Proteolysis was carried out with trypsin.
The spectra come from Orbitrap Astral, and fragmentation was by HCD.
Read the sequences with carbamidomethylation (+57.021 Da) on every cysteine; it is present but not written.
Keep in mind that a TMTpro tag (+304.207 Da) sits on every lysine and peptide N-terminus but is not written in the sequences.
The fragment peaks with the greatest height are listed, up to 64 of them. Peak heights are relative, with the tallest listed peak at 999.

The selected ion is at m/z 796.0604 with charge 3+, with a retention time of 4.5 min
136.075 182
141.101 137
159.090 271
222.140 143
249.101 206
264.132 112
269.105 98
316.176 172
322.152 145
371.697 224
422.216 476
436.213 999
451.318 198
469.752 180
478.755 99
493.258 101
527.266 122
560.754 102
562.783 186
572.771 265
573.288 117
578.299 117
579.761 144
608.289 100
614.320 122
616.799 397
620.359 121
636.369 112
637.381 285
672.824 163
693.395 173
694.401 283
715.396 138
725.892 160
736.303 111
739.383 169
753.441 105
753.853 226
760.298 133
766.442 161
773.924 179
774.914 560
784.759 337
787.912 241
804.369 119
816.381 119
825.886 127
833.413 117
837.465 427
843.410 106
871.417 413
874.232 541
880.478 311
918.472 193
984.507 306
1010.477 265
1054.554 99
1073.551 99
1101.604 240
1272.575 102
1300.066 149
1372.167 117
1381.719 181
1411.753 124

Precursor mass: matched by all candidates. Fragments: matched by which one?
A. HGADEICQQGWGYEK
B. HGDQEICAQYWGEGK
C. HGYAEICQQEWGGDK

Final answer: B, HGDQEICAQYWGEGK. Number of matched b and y ions: 2 for A, 12 for B and 1 for C.

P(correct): 0.99
Fragment ions:
451.318: y1
637.381: y3
694.401: y4
880.478: y5
614.320: b3
371.697: b4^2
871.417: b5
436.213: b5^2
984.507: b6
572.771: b7^2
608.289: b8^2
753.853: b10^2
620.359: y3-17
136.075: imm Y
159.090: imm W